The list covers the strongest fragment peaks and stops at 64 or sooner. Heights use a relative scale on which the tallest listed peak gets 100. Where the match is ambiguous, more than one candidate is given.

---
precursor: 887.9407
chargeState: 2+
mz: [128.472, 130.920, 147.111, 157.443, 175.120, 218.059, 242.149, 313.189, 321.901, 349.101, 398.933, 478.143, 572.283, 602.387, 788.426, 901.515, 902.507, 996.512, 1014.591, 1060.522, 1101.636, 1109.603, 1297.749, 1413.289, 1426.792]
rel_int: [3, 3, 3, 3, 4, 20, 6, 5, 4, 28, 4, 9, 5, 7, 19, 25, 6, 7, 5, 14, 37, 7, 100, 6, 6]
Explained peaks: y1+ = 175.12, b2+ = 218.06, b3+ = 349.10, b4+ = 478.14, y7+ = 788.43, y8+ = 901.52, y9+ = 1014.59, y10+ = 1101.64, y12+ = 1297.75, y13+ = 1426.79
Peptide call: C[Carbamidomethyl]GMEPVSIISQTPISR, 99%
Modified residues: carbamidomethylation on C1
Elemental formula: C74H127N21O25S2
Calculated monoisotopic mass: 1773.8753 Da
Bond coverage: 8 of 15
From protein: DNA-directed RNA polymerase subunit beta (LOC113494851, A0A7E5VLE3)
Protein's organism: Trichoplusia ni
Order not fixed by the main ion series: C1-G2, P5-V6, S10-S15

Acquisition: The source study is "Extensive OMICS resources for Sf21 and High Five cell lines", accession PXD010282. The study's record names Spodoptera frugiperda and Trichoplusia ni. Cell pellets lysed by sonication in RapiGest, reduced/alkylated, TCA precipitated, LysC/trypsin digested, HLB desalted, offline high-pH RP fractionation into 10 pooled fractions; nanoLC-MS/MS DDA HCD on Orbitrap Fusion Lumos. Digestion enzyme: trypsin. Processing: isotope clusters collapsed and converted to charge 1; other peaks left as measured.